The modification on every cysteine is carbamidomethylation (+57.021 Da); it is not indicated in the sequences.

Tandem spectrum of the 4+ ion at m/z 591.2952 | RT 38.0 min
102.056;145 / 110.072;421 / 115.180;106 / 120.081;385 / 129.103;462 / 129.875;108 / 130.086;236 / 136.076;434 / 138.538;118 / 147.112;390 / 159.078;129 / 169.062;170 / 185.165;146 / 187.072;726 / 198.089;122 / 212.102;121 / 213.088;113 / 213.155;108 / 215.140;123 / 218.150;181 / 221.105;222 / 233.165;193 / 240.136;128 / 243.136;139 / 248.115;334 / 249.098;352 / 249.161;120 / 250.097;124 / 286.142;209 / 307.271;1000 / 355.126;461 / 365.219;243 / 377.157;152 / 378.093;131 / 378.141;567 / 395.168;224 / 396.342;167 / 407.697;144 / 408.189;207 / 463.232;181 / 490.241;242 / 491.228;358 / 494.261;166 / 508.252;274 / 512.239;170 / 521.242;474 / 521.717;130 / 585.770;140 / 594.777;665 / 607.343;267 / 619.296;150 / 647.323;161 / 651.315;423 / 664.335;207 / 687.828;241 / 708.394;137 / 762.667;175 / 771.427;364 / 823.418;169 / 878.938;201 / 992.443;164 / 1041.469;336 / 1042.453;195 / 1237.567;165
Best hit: QHELVGPNLHHYNDTLEFAK [firm, 99%]
Modifications: none
Precursor error: +0.6 ppm
Explained intensity: 46%
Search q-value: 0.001
Stretches of unproven order: Q1-E3, V5-G6, P7-L9, H11-N13
Annotated peaks: {"y1": 147.112, "y2": 218.150, "y3": 365.219, "y4": 494.261, "y5": 607.343, "y6": 708.394, "y7": 823.418, "y10++": 619.296, "y11++": 687.828, "b3": 395.168, "b3++": 198.089, "b4": 508.252, "b6": 664.335, "y1-H2O": 129.103, "y1-NH3": 130.086, "b2-H2O": 248.115, "b2-NH3": 249.098, "b3-H2O": 377.157, "b3-NH3": 378.141, "b4-H2O": 490.241, "b4-NH3": 491.228, "b6-NH3": 647.323, "internal PN": 212.102, "internal TL": 215.140, "internal EL": 243.136, "immonium E": 102.056, "immonium H": 110.072, "immonium F": 120.081, "immonium Y": 136.076}

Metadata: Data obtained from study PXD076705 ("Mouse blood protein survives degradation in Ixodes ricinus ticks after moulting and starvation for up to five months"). The sample is from Ixodes ricinus. Conditions of this sample: material: whole tick protein extract (pooled ticks). The proteins had been digested by trypsin. Fragmentation was carried out by HCD, with Q Exactive HF as the instrument.